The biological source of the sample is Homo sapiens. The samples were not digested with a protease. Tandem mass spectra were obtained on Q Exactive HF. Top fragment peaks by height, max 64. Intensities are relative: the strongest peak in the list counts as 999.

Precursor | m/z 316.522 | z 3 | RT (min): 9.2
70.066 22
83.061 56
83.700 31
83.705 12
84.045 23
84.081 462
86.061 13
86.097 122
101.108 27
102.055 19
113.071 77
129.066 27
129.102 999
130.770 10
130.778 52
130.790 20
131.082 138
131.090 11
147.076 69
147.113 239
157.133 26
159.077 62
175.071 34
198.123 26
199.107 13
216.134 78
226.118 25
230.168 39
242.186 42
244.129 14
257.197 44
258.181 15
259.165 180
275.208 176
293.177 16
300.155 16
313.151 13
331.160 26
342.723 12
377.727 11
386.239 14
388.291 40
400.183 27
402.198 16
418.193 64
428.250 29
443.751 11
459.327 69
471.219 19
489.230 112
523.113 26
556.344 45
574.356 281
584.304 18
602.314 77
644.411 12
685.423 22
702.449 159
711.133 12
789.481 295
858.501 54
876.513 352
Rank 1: ASSKDAIKK (prob. 99%)
Chemical formula: C40H74N12O14 | Monoisotopic mass: 946.5447 Da | Bonds covered: 8 of 8 | Neutral mass: 946.544 Da | Residues the ladder does not order: none
Explained peaks: 129.10 (y1-H2O); 84.08 (imm(K-NH3)); 876.51 (y8); 789.48 (y7); 574.36 (y5); 147.11 (y1); 275.21 (y2); 702.45 (y6); 131.08 (a2); 86.10 (imm(L/I)); 489.23 (b5); 216.13 (internal SK); 459.33 (y4); 147.08 (internal SS-CO); 418.19 (internal SSKD); 159.08 (b2); 858.50 (y8-H2O); 556.34 (y5-H2O); 257.20 (y2-H2O); 242.19 (internal IK); 388.29 (y3); 230.17 (y4++); 175.07 (internal SS); 428.25 (internal KDAI); 101.11 (imm(K)); 331.16 (internal SKD); 198.12 (internal SK-H2O); 685.42 (y6-NH3); 471.22 (b5-H2O); 402.20 (internal SKDA); 300.16 (internal DAI); 258.18 (y2-NH3); 386.24 (y7-H2O++); 244.13 (internal KD); 313.15 (internal SKD-H2O); 342.72 (y6-H2O++)